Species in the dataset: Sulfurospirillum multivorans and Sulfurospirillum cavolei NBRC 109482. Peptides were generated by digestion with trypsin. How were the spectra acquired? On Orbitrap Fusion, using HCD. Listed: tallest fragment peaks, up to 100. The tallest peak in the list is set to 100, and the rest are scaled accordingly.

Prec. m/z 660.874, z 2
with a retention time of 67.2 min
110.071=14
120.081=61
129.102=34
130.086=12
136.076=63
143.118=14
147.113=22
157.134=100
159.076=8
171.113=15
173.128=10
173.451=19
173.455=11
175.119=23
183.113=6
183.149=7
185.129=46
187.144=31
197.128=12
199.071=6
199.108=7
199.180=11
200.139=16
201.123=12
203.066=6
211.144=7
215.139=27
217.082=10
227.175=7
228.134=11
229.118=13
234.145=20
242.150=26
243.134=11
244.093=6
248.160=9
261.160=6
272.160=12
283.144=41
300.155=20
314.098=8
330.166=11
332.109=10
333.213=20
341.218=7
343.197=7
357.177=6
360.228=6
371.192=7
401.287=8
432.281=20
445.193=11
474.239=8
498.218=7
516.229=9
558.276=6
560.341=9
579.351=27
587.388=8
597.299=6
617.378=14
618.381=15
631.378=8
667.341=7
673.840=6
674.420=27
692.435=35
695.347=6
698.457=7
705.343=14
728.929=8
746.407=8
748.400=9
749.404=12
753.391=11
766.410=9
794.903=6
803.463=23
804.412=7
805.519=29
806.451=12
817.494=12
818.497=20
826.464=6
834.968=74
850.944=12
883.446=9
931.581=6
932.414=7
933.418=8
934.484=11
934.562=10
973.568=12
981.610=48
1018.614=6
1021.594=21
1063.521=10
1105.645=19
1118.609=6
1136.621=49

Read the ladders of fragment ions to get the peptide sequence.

The precursor's neutral mass is 1319.733 Da, given m/z 660.874 and charge 2+.

y ladder from the C-terminus, baseline water + proton = 19.018:
y1 147.113: +128.095 = K
y2 234.145: +87.032 = S
y3 333.213: +99.068 = V
y4 432.281: +99.068 = V
y5 579.351: +147.070 = F
y6 692.435: +113.084 = L/I
y7 805.519: +113.084 = L/I
y8 934.562: +129.043 = E
y9 1021.594: +87.032 = S
y10 1136.621: +115.027 = D
From the final y ion to the whole peptide (MH+): 184.12 = a gap that may be A + L/I (this step gives no order)

Take a proton (1.007) as the start and read the b series from the N-terminus:
b2 185.129: +184.122 = a gap that may be A + L/I (this step gives no order)
b3 300.155: +115.026 = D
b5 516.229: +216.074 = a gap that may be D + T, or E + S (this step gives no order)

Combined: <gap 184.122>DSELLFVVSK. These steps give only the mass of each gap. Each L may be isoleucine.

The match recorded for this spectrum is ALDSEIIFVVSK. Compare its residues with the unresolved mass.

184.122: AL, 184.121 by calculation
Peptide mass: 1319.734 Da (calculated).

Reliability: very high, 99%
Identified fragments:
- 120.081: F immonium
- 129.102: y1-H2O+
- 130.086: y1-NH3+
- 147.113: y1+
- 157.134: a2+
- 185.129: b2+
- 234.145: y2+
- 272.160: a3+
- 300.155: b3+
- 314.098: int DSE-H2O
- 330.166: int SEI
- 332.109: int DSE
- 333.213: y3+
- 360.228: int IFV
- 432.281: y4+
- 445.193: int LDSE
- 498.218: b5-H2O+
- 516.229: b5+
- 579.351: y5+
- 674.420: y6-H2O+
- 692.435: y6+
- 805.519: y7+
- 934.562: y8+
- 1021.594: y9+
- 1118.609: y10-H2O+
- 1136.621: y10+